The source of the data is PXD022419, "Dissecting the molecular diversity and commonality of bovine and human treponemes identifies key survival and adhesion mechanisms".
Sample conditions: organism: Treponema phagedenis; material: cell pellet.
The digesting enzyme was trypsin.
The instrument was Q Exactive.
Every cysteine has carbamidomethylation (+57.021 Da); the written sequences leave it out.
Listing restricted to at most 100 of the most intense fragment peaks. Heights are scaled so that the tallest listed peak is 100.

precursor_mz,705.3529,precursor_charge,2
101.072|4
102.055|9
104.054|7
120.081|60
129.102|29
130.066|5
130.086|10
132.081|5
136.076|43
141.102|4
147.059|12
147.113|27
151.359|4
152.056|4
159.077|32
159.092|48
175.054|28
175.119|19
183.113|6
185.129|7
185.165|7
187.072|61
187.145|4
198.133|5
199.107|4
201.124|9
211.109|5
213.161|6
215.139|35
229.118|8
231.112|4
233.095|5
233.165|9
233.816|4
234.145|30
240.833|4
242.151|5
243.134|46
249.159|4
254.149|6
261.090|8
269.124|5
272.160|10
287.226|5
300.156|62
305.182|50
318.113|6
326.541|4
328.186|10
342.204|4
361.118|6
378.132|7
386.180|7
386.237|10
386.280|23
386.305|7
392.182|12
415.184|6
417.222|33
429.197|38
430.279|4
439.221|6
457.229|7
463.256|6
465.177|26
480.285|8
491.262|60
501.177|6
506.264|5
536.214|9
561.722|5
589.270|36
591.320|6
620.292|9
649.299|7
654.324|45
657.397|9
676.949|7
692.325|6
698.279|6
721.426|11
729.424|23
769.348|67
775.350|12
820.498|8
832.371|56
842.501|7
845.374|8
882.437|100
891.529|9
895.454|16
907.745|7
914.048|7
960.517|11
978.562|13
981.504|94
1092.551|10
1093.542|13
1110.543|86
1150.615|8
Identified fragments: {"y1 +K": 147.113, "y2 +S": 234.145, "y3 +A": 305.182, "y4 +W": 491.262, "y5 +Y": 654.324, "y6 +D": 769.348, "y7 +L": 882.437, "y8 +V": 981.504, "y9 +E": 1110.543, "b2 +DA": 187.072, "b3 +I": 300.156, "b4 +E": 429.197, "y1-H2O": 129.102, "y1-NH3": 130.086, "a2": 159.077, "a3": 272.160, "internal-AI": 185.129, "internal-VL-CO": 185.165, "internal-EV-CO": 201.124, "internal-EV-H2O": 211.109, "internal-VL": 213.161, "internal-IE-CO": 215.139, "internal-EV": 229.118, "internal-IE": 243.134, "internal-VLD": 328.186, "internal-IEV": 342.204, "internal-LDY": 392.182, "internal-EVLD": 457.229, "internal-DYW": 465.177, "internal-DYWA": 536.214, "Imm-E": 102.055, "Imm-Y": 136.076, "Imm-W": 159.092}
Peptide matches:
1) DAIEVLDYWASK (near certain, 99%)
PTMs: none | Elemental formula: C65H96N14O21 | Precursor error: +2.7 ppm | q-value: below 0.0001 | From protein: DUF2156 domain-containing protein (FUT82_09750, A0A0B7GVK1) | Protein positions: 167-178 | Residues the ladder does not order: D1-A2